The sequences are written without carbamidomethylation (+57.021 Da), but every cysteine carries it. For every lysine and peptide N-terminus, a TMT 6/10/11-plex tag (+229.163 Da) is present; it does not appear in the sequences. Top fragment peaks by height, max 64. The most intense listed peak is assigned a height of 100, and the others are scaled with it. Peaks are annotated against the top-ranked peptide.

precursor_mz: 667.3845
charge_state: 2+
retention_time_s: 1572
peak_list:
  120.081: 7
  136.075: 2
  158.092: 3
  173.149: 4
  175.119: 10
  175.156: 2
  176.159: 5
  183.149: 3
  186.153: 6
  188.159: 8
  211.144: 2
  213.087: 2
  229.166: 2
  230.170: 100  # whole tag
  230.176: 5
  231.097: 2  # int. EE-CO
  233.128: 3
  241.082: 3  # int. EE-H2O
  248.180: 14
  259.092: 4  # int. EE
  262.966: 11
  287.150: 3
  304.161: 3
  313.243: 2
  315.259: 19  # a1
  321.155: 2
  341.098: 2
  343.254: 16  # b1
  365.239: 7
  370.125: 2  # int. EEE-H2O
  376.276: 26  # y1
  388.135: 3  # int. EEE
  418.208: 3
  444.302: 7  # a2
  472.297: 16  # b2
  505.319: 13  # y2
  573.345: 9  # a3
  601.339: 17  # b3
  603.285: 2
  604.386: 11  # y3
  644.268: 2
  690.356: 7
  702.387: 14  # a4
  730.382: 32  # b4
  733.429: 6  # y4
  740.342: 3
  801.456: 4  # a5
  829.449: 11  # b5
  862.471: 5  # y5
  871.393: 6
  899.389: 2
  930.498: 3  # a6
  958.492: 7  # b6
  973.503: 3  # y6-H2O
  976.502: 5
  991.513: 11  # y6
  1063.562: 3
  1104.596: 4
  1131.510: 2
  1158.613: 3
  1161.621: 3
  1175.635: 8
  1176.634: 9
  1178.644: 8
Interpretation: IEEEVEK [0.99]
Mods: only the fixed ones
Chemical formula: C53[13C]8H102N10[15N]2O20
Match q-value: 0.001
Taxon: Rattus norvegicus
Precursor neutral mass: 1332.754 Da

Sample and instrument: Taxon: Rattus norvegicus. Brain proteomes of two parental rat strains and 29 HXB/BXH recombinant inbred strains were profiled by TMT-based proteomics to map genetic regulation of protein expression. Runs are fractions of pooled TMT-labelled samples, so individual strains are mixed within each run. Sample conditions: material: whole brain. The digestion used trypsin. MS instrument: Orbitrap Fusion | fragmentation: HCD.